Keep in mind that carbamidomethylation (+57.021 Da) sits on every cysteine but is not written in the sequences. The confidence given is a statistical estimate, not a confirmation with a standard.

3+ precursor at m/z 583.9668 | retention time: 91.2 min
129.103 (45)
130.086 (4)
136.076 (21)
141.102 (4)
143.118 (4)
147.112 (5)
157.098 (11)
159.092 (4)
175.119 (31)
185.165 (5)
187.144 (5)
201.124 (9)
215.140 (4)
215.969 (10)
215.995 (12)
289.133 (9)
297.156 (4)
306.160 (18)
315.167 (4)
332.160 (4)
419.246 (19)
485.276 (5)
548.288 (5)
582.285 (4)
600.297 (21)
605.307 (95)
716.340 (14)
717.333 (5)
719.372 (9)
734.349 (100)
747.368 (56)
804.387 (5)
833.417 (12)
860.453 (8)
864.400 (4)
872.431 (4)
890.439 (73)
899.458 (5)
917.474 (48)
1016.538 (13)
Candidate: KADIGDFLGVEGEIMR
Certainty: 99%
Modified residues: none | Chemical formula: C76H124N20O25S | Calculated monoisotopic mass: 1748.8767 Da | Intensity explained: 86% | Bonds covered: 12 of 15 | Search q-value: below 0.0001 | Taxon: Streptococcus mutans | Stretches of unproven order: K1-D3, I4-G5
Marked peaks:
175.119	y1
306.160	y2
419.246	y3
548.288	y4
605.307	y5
734.349	y6
833.417	y7
890.439	y8
315.167	b3
485.276	b5
600.297	b6
747.368	b7
860.453	b8
917.474	b9
1016.538	b10
289.133	y2-NH3
716.340	y6-H2O
717.333	y6-NH3
872.431	y8-H2O
297.156	b3-H2O
582.285	b6-H2O
899.458	b9-H2O
719.372	a7
129.103	internal GV-CO
157.098	internal GV

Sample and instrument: Sample species: Streptococcus mutans serotype C. The sample: material: cytoplasmic membrane; medium: Terleckyj defined medium; genotype: srtA deletion. Peptides were generated by digestion with trypsin. Instrument used: Q Exactive HF.